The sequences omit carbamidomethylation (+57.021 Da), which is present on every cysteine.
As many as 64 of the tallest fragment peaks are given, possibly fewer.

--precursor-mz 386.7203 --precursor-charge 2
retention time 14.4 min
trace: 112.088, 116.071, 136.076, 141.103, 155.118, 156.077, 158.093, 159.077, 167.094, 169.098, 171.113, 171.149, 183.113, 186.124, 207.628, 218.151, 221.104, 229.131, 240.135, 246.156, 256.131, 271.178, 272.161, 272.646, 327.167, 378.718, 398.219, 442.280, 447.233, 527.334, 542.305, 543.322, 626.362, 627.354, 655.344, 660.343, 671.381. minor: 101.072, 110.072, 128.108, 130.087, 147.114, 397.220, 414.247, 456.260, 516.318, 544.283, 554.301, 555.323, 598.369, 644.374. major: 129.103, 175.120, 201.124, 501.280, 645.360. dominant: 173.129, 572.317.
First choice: TVASPAAR
Estimated probability: 0.99
Other contenders: nothing close
Formula: C32H57N11O11
Calculated mass: 771.4239 Da
Cleavages seen: 6 of 7
From protein: Dihydrolipoyllysine-residue succinyltransferase component of 2-oxoglutarate dehydrogenase complex (BKP66_14910, A0AAP7N662)
Location: 122-129
Organism: Bacillus amyloliquefaciens
Neutral mass: 771.426 Da
Fragment assignments: 112.09 is immonium R-NH3, 141.10 is int PA-CO, 158.09 is y1-NH3+, 159.08 is int AS, 169.10 is int PA, 171.11 is int VA, 173.13 is a2+, 175.12 is y1+, 183.11 is b2-H2O+, 201.12 is b2+, 207.63 is y4++, 229.13 is y2-NH3+, 240.14 is int PAA, 246.16 is y2+, 256.13 is int ASP, 272.16 is b3+, 327.17 is int ASPA, 397.22 is y4-NH3+, 414.25 is y4+, 501.28 is y5+, 554.30 is y6-H2O+, 572.32 is y6+, 671.38 is y7+

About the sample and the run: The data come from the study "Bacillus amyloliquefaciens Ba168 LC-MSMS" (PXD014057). Taxonomy: Bacillus amyloliquefaciens. Conditions of this sample: strain: Ba168 (CGMCC 6462); material: culture supernatant proteins; medium: inorganic nitrogen medium (glucose, ammonium sulfate); time: 72 h; extract: ammonium sulfate precipitate, tryptic digest. The protein sample was treated with trypsin for digestion. Acquired on Q Exactive.